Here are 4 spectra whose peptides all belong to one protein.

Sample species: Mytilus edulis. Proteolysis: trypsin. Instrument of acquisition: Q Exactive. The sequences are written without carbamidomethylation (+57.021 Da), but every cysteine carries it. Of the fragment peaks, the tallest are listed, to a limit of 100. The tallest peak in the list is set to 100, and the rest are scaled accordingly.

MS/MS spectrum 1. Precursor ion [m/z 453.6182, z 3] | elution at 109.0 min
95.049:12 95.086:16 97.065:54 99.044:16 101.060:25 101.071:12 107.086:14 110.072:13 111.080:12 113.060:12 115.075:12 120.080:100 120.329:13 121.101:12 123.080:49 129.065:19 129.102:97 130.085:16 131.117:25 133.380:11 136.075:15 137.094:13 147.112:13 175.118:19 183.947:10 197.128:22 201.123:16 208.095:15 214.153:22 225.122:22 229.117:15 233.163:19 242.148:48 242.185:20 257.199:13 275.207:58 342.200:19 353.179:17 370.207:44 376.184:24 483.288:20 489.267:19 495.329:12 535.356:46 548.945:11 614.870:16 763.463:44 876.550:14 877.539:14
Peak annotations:
* 101.071 = imm(Q)
* 120.080 = imm(F)
* 129.102 = y1-H2O
* 130.085 = y1-NH3
* 147.112 = y1
* 201.123 = int. LD-CO
* 214.153 = a2
* 225.122 = b2-NH3
* 229.117 = int. LD
* 242.148 = b2
* 242.185 = int. IK
* 275.207 = y2
* 342.200 = int. LLD
* 353.179 = b3-NH3
* 370.207 = b3
* 376.184 = int. DIF
* 483.288 = b4
* 489.267 = int. LDIF
* 535.356 = y4
* 614.870 = y10-NH3 2+
* 763.463 = y6
* 876.550 = y7
Top hit: LQQLLDIFIKK [confident]

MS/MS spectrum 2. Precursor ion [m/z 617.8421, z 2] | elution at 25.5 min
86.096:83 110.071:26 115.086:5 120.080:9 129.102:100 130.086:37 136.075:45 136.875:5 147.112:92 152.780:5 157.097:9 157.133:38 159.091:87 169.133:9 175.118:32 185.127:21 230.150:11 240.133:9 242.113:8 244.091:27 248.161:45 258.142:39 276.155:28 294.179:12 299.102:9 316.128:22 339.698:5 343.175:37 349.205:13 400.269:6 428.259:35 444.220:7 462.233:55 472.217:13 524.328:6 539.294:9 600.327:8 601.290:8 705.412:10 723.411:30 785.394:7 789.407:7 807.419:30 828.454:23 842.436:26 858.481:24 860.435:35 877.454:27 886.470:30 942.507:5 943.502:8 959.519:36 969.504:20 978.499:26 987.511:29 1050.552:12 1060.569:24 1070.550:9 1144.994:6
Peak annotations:
* 86.096 = imm(L/I)
* 129.102 = y1-H2O
* 130.086 = y1-NH3
* 136.075 = imm(Y)
* 147.112 = y1
* 157.133 = a2
* 185.127 = b2
* 230.150 = y2-H2O
* 248.161 = y2
* 349.205 = y3
* 428.259 = b4
* 723.411 = b7
* 789.407 = y7-H2O
* 807.419 = y7
* 858.481 = a8
* 886.470 = b8
* 959.519 = a9
* 969.504 = b9-H2O
* 987.511 = b9
* 1050.552 = y9
* 1070.550 = b10-H2O
Top hit: ALSRPPTYTTK [confident]

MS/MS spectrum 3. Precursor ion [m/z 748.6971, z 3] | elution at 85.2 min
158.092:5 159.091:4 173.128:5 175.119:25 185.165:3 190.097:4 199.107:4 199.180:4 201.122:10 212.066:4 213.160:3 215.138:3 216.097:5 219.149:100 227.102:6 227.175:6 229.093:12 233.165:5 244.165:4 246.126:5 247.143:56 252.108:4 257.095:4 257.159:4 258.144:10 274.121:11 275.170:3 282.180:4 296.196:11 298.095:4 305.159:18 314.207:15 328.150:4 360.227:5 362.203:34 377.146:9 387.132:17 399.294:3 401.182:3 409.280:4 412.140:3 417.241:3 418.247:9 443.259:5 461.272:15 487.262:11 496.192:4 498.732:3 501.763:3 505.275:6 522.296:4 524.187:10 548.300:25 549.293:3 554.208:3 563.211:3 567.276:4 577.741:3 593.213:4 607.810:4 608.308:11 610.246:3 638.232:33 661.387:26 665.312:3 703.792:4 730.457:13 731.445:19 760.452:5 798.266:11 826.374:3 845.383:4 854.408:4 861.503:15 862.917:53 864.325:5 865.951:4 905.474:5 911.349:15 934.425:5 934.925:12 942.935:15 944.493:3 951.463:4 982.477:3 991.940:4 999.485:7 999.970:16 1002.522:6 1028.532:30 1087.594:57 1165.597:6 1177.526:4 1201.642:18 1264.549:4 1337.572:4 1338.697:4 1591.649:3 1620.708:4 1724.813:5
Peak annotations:
* 173.128 = int. TV-CO
* 185.165 = int. VL-CO
* 199.107 = int. PE-CO
* 201.122 = int. TV
* 213.160 = int. VL
* 216.097 = int. SQ
* 219.149 = a2
* 227.102 = int. PE
* 246.126 = int. LC-CO
* 247.143 = b2
* 252.108 = int. HN
* 257.159 = y2-H2O
* 258.144 = y2-NH3
* 274.121 = int. LC
* 275.170 = y2
* 296.196 = int. TVL-H2O
* 298.095 = int. CH
* 314.207 = int. TVL
* 328.150 = int. PET
* 360.227 = b3
* 362.203 = y3
* 387.132 = int. CPE
* 412.140 = int. CHN
* 443.259 = y4-H2O
* 461.272 = y4
* 487.262 = y9-NH3 2+
* 548.300 = y5
* 638.232 = int. PECHN
* 661.387 = y6
* 760.452 = y7
* 854.408 = y15-NH3 2+
* 861.503 = y8
* 862.917 = y15 2+
* 934.425 = y16-NH3 2+
* 942.935 = y16 2+
* 999.485 = y17 2+
* 1087.594 = y10
* 1201.642 = y11
* 1338.697 = y12
* 1724.813 = y15
Top hit: FVLCPECHNPETVLSVSQK [confident]

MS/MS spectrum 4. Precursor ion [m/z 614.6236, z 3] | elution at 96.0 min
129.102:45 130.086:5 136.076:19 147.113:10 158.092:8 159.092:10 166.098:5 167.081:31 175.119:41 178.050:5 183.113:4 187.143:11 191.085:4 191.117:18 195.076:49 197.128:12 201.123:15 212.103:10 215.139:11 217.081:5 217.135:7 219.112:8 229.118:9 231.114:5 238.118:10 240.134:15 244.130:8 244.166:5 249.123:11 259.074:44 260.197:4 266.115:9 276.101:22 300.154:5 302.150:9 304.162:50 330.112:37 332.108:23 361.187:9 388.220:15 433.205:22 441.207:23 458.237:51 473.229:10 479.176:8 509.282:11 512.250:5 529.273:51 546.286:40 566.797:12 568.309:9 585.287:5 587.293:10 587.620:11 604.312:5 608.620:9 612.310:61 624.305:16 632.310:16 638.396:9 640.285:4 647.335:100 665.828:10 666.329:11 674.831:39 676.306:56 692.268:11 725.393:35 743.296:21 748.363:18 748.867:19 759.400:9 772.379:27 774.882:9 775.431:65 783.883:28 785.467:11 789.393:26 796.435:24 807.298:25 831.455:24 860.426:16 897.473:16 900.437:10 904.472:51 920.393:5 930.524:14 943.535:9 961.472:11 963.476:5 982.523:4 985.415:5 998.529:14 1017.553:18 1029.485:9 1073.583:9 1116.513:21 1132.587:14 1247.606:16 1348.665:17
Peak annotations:
* 158.092 = y1-NH3
* 175.119 = y1
* 187.143 = int. TI-CO
* 191.117 = int. AF-CO
* 197.128 = int. TI-H2O
* 201.123 = int. DL-CO
* 212.103 = b2-CH4SO
* 215.139 = int. TI
* 217.081 = int. TD
* 219.112 = int. AF
* 229.118 = int. DL
* 231.114 = int. FT-H2O
* 249.123 = int. FT
* 259.074 = b2-NH3
* 276.101 = b2
* 304.162 = y2
* 330.112 = b3-NH3
* 332.108 = int. TDD
* 388.220 = y6 2+
* 433.205 = y3
* 479.176 = int. FTDD
* 509.282 = y8 2+
* 546.286 = y4
* 566.797 = y9 2+
* 608.620 = prec-H2O 3+
* 624.305 = y10 2+
* 640.285 = b11-NH3 2+
* 647.335 = y5
* 665.828 = y11-H2O 2+
* 666.329 = y11-H2O 2+ isotope
* 674.831 = y11 2+
* 692.268 = b6-H2O
* 748.363 = y12 2+
* 748.867 = y12 2+ isotope
* 774.882 = y13-H2O 2+
* 775.431 = y6
* 783.883 = y13 2+
* 807.298 = b7-H2O
* 904.472 = y7
* 920.393 = b8-H2O
* 1017.553 = y8
* 1132.587 = y9
* 1247.606 = y10
* 1348.665 = y11
Top hit: QM[+15.9949]AFTDDLEKTIEER [confident]
Apparently also in the isolation window: AGM[+15.9949]LSGVFTTAIM[+15.9949]APGER/3 at m/z 614.30, with y4 458.237, y5 529.273, b7 632.310, y6 676.306, y7 789.393, y8 860.426, y9 961.472

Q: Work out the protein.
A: Eukaryotic translation initiation factor 5 (MEDL_11671, A0A8S3QMP5).

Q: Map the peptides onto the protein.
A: ALSRPPTYTTK (49-59), LQQLLDIFIKK (89-99), FVLCPECHNPETVLSVSQK (100-118), QMAFTDDLEKTIEER (239-253).

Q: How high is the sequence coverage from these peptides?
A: 56 of 440 amino acid residues (13%).